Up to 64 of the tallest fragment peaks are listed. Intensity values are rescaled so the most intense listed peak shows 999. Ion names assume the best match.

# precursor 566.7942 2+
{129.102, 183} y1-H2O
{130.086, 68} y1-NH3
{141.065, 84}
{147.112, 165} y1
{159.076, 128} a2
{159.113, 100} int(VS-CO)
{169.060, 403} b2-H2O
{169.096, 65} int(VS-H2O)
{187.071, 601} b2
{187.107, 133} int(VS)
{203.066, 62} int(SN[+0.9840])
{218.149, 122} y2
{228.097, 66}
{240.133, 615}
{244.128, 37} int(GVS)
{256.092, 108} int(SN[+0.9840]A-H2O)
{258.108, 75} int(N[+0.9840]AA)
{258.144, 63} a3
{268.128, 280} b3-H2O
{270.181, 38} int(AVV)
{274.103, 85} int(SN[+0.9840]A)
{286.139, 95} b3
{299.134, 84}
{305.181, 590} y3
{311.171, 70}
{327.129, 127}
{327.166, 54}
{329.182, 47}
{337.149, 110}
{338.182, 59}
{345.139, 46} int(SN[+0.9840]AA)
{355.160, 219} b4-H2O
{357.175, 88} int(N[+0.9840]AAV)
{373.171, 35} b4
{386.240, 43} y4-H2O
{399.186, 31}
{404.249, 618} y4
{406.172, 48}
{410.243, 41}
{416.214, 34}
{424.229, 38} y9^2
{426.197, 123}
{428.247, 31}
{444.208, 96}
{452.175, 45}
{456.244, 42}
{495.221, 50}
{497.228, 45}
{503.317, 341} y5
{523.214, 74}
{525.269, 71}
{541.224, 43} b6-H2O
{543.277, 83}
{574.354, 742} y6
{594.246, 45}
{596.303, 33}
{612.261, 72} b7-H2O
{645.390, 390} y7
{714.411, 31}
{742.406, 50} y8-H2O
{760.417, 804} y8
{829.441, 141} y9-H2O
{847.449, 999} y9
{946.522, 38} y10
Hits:
1) EGVSN[+0.9840]AAVVSAK, probability 0.99
PTMs: deamidation on N5; Formula: C47H81N13O19; Error: -2.9 ppm; Share of listed intensity explained: 78%; Backbone bonds with an ion: 10 of 11; Protein: Ectoderm-neural cortex protein 1 (ENC1, O14682); Protein positions: 432-443; Taxon: Homo sapiens; Precursor neutral mass: 1131.574 Da; Residues the ladder does not order: E1-G2

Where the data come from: The sample was sourced from Homo sapiens. The peptides come from proteins digested with trypsin. Frag. method: HCD.